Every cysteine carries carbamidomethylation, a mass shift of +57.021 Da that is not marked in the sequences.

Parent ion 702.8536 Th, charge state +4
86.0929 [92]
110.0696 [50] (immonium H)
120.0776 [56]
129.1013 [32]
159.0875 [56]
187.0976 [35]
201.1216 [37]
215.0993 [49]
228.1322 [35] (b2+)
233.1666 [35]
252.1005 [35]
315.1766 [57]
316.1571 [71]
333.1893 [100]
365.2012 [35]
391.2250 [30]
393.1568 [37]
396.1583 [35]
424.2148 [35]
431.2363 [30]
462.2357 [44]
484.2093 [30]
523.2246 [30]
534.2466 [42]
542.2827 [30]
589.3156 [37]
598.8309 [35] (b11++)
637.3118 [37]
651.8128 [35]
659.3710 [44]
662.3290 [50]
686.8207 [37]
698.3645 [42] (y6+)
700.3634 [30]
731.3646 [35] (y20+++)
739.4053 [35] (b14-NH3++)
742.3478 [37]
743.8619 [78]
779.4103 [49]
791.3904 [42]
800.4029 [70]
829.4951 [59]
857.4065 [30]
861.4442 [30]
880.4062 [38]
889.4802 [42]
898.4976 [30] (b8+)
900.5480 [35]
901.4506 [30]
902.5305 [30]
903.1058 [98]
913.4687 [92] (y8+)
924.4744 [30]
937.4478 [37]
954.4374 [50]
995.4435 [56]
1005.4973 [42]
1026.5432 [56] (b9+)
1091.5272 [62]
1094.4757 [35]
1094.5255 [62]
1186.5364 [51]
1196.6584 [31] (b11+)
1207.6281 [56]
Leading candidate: LNLYLHSGQVALANQCLSQADAFFK (0.90)
Calculated mass: 2807.4065 Da
Explained intensity: 15%
Species: Homo sapiens

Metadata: The sample comes from Homo sapiens. The peptides come from proteins digested with trypsin. These spectra were measured on TripleTOF 5600.